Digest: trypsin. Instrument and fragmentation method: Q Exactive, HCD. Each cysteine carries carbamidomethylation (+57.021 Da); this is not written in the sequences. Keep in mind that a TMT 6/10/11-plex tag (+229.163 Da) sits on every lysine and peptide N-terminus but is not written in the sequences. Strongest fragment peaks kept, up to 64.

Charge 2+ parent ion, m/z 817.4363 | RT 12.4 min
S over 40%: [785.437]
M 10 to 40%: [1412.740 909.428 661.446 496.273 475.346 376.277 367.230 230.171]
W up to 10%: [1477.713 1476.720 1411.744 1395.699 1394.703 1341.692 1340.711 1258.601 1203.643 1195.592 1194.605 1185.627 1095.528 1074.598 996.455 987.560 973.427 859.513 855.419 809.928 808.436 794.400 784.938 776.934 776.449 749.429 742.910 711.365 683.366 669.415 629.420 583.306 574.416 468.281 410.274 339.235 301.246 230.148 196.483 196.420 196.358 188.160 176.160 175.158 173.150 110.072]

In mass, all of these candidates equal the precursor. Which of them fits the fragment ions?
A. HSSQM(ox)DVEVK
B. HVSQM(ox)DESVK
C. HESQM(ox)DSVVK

Answer: C
Tally of matched b and y ions: 4 for A, 4 for B and 10 for C.

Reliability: 99%
Fragment assignments:
immonium H: 110.072
intact tag: 230.171
a1: 339.235
b1: 367.230
y1: 376.277
a2: 468.281
y2: 475.346
b2: 496.273
y3: 574.416
b3: 583.306
y4: 661.446
a4: 683.366
b4: 711.365
p-CH4SO++: 785.437
b5-CH4SO: 794.400
p-H2O++: 808.436
y6-CH4SO: 859.513
b6-CH4SO: 909.428
b6: 973.427
b7-CH4SO: 996.455
y8-CH4SO: 1074.598
b8-CH4SO: 1095.528
b9-CH4SO: 1194.605
y9-CH4SO: 1203.643
b9: 1258.601